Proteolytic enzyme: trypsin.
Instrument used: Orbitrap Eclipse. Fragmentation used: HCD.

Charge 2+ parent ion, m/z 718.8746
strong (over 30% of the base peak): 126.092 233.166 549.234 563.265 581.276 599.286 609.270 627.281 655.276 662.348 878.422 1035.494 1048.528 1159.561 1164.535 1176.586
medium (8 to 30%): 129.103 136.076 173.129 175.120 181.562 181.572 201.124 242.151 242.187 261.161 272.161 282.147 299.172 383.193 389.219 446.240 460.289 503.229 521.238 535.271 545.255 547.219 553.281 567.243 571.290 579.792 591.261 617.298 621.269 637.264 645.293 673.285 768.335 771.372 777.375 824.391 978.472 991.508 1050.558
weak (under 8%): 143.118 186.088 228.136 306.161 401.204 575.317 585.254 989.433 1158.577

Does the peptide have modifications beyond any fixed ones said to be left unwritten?
No, none to report.

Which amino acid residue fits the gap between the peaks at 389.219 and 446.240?
The gap equals 57.021 and corresponds to glycine (G), which has a residue mass of 57.021.

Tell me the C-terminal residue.
R, arginine.

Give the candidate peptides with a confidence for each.
FIQGLTDSDATLR (99%)

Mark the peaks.
175.120 -> y1, 460.289 -> y4, 575.317 -> y5, 662.348 -> y6, 777.375 -> y7, 878.422 -> y8, 991.508 -> y9, 1048.528 -> y10, 1176.586 -> y11, 261.161 -> b2, 389.219 -> b3, 446.240 -> b4, 1158.577 -> y11-H2O, 1159.561 -> y11-NH3, 579.792 -> y11-H2O 2+, 233.166 -> a2, 272.161 -> int GLT, 299.172 -> int IQG, 401.204 -> int DATL

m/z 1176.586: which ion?
m/z 1176.586 corresponds to y11, i.e. the last 11 residues (QGLTDSDATLR), charge 1+.